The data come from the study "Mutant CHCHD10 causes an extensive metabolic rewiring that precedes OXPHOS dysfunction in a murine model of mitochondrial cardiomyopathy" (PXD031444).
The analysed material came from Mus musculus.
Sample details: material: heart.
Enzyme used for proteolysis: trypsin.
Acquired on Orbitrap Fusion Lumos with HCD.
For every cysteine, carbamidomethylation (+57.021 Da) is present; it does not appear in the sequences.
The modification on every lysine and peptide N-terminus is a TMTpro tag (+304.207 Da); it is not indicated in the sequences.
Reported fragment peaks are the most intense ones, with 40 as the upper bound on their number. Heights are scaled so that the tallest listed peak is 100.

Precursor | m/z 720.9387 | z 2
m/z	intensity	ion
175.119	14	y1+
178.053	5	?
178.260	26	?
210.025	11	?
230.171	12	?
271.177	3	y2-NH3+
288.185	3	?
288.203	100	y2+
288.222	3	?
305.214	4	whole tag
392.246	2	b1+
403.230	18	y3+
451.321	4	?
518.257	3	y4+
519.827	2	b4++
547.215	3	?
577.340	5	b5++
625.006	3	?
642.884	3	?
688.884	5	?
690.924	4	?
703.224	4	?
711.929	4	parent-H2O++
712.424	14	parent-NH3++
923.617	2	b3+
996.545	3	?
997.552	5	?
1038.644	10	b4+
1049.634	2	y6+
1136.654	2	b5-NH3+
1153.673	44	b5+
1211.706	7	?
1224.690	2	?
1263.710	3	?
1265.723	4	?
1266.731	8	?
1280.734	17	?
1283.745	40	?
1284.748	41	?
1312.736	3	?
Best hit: SKVDDLR (prob. 99%)
Mods: only the fixed ones | Molecular formula: C50[13C]14H111N13[15N]4O19 | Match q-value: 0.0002 | Protein: 26S proteasome regulatory subunit 4 (Psmc1, P62192) | Residues: 97-103